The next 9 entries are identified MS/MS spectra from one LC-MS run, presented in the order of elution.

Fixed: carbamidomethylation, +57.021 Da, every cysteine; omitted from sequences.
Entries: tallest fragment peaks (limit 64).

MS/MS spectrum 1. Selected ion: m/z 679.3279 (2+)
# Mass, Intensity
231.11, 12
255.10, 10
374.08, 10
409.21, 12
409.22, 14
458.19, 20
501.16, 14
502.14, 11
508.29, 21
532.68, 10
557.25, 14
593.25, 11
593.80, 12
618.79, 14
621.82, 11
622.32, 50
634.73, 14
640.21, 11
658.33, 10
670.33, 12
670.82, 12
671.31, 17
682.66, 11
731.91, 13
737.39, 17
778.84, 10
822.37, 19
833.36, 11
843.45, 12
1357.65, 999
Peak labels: 409.22 = y3 +YAR; 508.29 = y4 +V; 737.39 = y6 +QT; 621.82 = y10++; 458.19 = b4; 255.10 = b2-NH3; 670.33 = precursor-H2O++; 670.82 = precursor-NH3++; 1357.65 = precursor
Peptide candidates:
1) DRADYQTVYAR: 0.90
PTMs: none
Elemental formula: C58H88N18O20
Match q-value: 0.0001

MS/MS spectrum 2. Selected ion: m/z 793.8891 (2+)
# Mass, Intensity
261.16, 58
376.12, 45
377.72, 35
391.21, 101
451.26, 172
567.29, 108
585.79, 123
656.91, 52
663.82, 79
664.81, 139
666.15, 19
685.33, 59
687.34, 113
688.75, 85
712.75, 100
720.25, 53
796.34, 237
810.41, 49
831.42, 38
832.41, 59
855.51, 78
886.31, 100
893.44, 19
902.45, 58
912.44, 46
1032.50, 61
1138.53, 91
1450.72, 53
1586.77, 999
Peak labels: 451.26 = y3 +LYR; 831.42 = y7; 902.45 = y8 +A; 663.82 = y12++; 261.16 = b2 +FI; 685.33 = b6; 893.44 = b8 +AH
Peptide candidates:
1) FIASHEAHAGDLYR: 0.90
PTMs: none
Elemental formula: C71H103N21O21
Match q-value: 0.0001

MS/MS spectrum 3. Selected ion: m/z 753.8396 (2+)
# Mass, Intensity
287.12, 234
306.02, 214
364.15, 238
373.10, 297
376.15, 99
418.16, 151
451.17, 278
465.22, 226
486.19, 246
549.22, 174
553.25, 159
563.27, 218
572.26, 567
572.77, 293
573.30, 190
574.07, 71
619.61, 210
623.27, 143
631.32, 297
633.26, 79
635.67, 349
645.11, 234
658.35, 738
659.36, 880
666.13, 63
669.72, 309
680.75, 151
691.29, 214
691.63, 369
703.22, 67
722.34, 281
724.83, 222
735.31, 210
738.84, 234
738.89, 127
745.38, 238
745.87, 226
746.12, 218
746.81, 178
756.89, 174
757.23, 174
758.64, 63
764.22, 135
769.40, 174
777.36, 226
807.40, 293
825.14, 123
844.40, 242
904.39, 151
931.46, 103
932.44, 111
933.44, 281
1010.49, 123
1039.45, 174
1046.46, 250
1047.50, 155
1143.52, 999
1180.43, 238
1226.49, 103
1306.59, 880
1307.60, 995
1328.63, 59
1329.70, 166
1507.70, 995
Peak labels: 658.35 = y6; 931.46 = y9 +GSE; 1046.46 = y10 +D; 1143.52 = y11 +P; 572.26 = y11++; 1306.59 = y12 +Y; 364.15 = b3 +AEY; 633.26 = b6 +PDG; 563.27 = y11-H2O++; 376.15 = int. YPD; 486.19 = int. PDGSE; 1307.60 = y12 iso1
Peptide candidates:
1) AEYPDGSEPELSGR: 0.90
PTMs: none
Elemental formula: C63H95N17O26
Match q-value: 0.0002

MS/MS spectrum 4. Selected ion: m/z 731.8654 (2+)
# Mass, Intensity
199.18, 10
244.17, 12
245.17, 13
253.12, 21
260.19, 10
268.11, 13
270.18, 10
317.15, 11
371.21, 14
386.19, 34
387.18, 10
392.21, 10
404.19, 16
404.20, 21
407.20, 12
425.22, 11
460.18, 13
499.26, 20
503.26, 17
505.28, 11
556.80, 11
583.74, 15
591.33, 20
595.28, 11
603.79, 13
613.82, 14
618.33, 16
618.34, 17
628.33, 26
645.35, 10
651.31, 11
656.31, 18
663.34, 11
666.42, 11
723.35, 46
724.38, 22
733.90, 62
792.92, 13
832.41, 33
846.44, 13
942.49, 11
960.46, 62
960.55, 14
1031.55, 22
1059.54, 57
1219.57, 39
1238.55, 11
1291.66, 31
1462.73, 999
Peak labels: 244.17 = y2 +PK; 404.19 = y3 +C; 503.26 = y4 +V; 371.21 = b3 +VRD; 499.26 = b4 +Q; 832.41 = b6 +FW; 960.46 = b7 +Q; 1059.54 = b8 +V; 1219.57 = b9 +C; 386.19 = y3-H2O; 595.28 = y9-H2O++; 628.33 = b5-H2O; 723.35 = precursor-NH3++; 1462.73 = precursor
Peptide candidates:
1) VRDQFWQVCPK: 0.99
PTMs: only the fixed ones
Elemental formula: C66H99N19O17S
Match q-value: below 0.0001

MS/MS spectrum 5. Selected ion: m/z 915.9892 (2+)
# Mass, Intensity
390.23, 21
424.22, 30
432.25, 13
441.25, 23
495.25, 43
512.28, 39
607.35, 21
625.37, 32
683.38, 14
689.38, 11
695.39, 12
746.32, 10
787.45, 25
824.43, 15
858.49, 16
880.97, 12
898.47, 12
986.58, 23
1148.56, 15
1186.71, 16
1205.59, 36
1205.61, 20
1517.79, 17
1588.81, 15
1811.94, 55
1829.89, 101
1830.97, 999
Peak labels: 432.25 = y4; 787.45 = y7 +ELL; 858.49 = y8 +A; 986.58 = y9 +K; 1186.71 = y11 +TV; 1517.79 = y14 +ESD; 746.32 = b7; 1830.97 = precursor
Peptide candidates:
1) AIEESDTVKAELLEGVK: 0.90
PTMs: none
Elemental formula: C79H135N19O30
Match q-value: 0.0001
Further peaks fit a co-eluting peptide: QIAGAALGTDGSVDAITAAK, charge 2, m/z 915.48; its peaks: 390.23 = y4; 441.25 = b5; 512.28 = b6; 625.37 = b7; 689.38 = y7; 898.47 = b10; 1205.59 = y13; 1588.81 = y18

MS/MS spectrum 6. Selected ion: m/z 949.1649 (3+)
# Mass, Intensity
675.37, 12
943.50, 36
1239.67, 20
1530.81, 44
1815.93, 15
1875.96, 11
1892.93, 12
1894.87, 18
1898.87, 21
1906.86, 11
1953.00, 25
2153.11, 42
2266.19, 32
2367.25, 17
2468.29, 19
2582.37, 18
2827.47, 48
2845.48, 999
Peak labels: 1239.67 = y11; 1530.81 = y14 +PGH; 1815.93 = y17 +EGV; 1953.00 = y18 +H; 2153.11 = y20 +TV; 2266.19 = y21 +L; 2367.25 = y22 +T; 2468.29 = y23 +T; 675.37 = b6-H2O; 943.50 = precursor-NH3+++; 2845.48 = precursor
Peptide candidates:
1) YTLTTLTVHEGVPGHHLQLSLSNEAK: 0.90
PTMs: none
Elemental formula: C126H201N35O40
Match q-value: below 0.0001

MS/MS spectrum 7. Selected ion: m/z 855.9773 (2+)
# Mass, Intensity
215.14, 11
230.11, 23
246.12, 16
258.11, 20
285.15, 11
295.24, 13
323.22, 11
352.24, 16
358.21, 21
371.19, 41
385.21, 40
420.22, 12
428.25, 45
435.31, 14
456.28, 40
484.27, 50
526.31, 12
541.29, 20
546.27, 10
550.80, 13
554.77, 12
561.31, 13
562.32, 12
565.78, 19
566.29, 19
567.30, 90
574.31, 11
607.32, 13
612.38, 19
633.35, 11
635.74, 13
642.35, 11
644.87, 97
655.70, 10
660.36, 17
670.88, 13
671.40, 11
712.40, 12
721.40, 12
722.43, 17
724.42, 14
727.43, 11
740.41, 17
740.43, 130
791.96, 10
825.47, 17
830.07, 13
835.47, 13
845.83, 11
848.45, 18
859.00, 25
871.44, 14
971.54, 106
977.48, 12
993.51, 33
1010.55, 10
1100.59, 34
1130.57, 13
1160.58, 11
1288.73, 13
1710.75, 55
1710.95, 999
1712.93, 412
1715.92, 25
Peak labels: 561.31 = y4; 971.54 = y8; 670.88 = y11++ +LKQ; 727.43 = y12++ +I; 791.96 = y13++ +E; 258.11 = b3 +AGE; 371.19 = b4 +I; 484.27 = b5 +L; 612.38 = b6 +K; 740.43 = b7 +Q; 712.40 = b13++; 358.21 = y3-NH3; 541.29 = y9-H2O++; 722.43 = b7-H2O; 660.36 = b12-NH3++
Peptide candidates:
1) AGEILKQPELAWSLR: 0.99
PTMs: none
Elemental formula: C78H127N21O22
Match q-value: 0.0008

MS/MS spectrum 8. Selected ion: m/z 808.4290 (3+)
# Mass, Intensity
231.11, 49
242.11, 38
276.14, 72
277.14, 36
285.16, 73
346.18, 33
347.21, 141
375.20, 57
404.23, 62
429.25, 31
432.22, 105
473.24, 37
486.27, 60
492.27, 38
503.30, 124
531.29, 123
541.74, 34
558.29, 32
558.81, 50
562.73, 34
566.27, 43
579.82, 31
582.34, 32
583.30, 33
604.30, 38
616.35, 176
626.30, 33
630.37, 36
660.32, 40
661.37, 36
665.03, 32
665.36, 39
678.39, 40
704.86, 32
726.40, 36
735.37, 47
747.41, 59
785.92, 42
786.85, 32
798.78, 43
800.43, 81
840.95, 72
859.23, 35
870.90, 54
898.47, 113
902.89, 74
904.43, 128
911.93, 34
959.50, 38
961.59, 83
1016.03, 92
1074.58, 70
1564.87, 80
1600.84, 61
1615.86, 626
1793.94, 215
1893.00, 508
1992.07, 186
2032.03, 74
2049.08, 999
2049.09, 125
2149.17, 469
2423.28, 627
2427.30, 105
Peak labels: 616.35 = y5; 747.41 = y14++; 1564.87 = y15 +A; 1793.94 = y17 +DN; 1893.00 = y18 +V; 1992.07 = y19 +V; 2049.08 = y20 +G; 1074.58 = y21++ +V; 276.14 = b3 +FGA; 375.20 = b4 +V; 432.22 = b5 +G; 531.29 = b6 +V; 630.37 = b7 +V; 2032.03 = y20-NH3; 1016.03 = y20-H2O++; 347.21 = a4; 404.23 = a5; 2423.28 = precursor; 285.16 = int. GAVG
Peptide candidates:
1) FGAVGVVDNAGHLAGLITDGDLRR: 0.90
PTMs: none
Elemental formula: C105H171N33O33
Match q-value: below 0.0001

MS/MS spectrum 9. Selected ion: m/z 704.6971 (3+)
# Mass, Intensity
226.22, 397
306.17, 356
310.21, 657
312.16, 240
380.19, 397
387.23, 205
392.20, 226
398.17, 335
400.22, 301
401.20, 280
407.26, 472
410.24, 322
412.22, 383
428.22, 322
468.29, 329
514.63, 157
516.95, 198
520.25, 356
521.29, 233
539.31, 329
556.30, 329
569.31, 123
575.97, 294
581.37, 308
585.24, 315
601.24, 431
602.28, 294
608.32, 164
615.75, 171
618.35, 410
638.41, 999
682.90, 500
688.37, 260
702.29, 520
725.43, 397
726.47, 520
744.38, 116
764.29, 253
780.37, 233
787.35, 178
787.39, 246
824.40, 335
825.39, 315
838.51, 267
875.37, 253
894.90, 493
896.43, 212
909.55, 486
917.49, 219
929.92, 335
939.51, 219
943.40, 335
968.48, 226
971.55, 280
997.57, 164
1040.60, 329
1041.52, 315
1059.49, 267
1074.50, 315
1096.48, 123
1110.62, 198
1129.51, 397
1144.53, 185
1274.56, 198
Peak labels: 468.29 = y4; 581.37 = y5 +L; 638.41 = y6 +G; 725.43 = y7 +S; 838.51 = y8 +L; 909.55 = y9 +A; 1040.60 = y10 +M; 401.20 = b4; 702.29 = b7 +DAD; 1274.56 = b12; 939.51 = y18-H2O++; 312.16 = b3-H2O; 407.26 = int. LPPV
Peptide candidates:
1) DTLADADWLAMALSGLPPVR: 0.90
PTMs: none
Elemental formula: C94H150N24O29S
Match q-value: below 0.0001

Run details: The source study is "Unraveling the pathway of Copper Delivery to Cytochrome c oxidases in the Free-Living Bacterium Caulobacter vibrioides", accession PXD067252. The biological source of the sample is Caulobacter vibrioides NA1000. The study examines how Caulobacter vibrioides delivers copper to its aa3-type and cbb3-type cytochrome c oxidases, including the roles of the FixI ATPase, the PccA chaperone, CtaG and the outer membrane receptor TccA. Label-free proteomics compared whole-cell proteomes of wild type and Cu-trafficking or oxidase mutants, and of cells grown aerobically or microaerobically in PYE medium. Sample details: strain: NA1000; material: whole cells. The protease here was trypsin. The instrument used was timsTOF Pro.